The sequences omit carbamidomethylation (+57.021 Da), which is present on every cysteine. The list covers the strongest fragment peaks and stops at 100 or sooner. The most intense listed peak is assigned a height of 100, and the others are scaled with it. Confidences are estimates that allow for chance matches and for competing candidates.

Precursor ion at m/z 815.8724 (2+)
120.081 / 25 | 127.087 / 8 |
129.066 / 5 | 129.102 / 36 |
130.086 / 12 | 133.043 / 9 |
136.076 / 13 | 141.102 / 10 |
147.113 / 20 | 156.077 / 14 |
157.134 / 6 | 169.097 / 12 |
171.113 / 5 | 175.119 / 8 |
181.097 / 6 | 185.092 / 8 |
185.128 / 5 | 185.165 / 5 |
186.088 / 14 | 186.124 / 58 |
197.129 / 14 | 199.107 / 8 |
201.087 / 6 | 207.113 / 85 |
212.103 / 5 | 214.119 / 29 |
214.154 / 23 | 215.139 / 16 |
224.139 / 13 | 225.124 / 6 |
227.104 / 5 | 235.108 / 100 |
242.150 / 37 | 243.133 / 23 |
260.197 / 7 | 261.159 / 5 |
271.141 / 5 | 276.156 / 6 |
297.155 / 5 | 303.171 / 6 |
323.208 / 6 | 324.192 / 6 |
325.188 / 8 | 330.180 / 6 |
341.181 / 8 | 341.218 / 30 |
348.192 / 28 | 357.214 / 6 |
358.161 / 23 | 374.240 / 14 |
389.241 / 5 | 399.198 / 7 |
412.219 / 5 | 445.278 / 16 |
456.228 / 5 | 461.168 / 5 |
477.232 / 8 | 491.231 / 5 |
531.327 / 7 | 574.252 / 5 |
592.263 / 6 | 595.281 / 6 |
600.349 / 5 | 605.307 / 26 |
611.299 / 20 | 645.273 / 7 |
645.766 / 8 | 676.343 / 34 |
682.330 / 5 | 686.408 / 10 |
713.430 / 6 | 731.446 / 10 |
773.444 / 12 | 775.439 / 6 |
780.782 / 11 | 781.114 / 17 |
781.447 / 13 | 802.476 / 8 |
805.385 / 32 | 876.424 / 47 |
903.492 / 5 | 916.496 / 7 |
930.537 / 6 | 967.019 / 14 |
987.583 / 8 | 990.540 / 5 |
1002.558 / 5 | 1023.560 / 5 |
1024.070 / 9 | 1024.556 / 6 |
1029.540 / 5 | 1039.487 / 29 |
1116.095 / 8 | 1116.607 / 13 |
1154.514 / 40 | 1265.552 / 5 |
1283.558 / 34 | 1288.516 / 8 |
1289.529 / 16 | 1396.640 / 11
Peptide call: SFLEDYAEACANLK
Est. probability: 99%
Could also be: none in contention
Calculated mass: 1629.7345 Da
Share of listed intensity explained: 53%
Bonds covered: 12 of 13
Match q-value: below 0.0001
Organism: Nematostella vectensis
Precursor neutral mass: 1629.730 Da
Fragment annotation: 120.081 immonium F, 129.102 y1-H2O, 130.086 y1-NH3, 133.043 immonium C(cam), 136.076 immonium Y, 147.113 y1, 186.088 int AN, 201.087 int AE, 207.113 a2, 215.139 int LE-CO, 225.124 int LE-H2O, 235.108 b2, 243.133 int LE, 260.197 y2, 261.159 int FL, 330.180 b3-H2O, 348.192 b3, 357.214 y3-NH3, 358.161 int LED, 374.240 y3, 445.278 y4, 477.232 b4, 574.252 b5-H2O, 592.263 b5, 605.307 y5, 676.343 y6, 805.385 y7, 876.424 y8, 1039.487 y9, 1154.514 y10, 1265.552 y11-H2O, 1283.558 y11, 1396.640 y12

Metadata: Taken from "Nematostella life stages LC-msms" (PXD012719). The sample was sourced from Nematostella vectensis. The protein sample was treated with trypsin for digestion. Fragmentation was carried out by HCD, with Q Exactive as the instrument.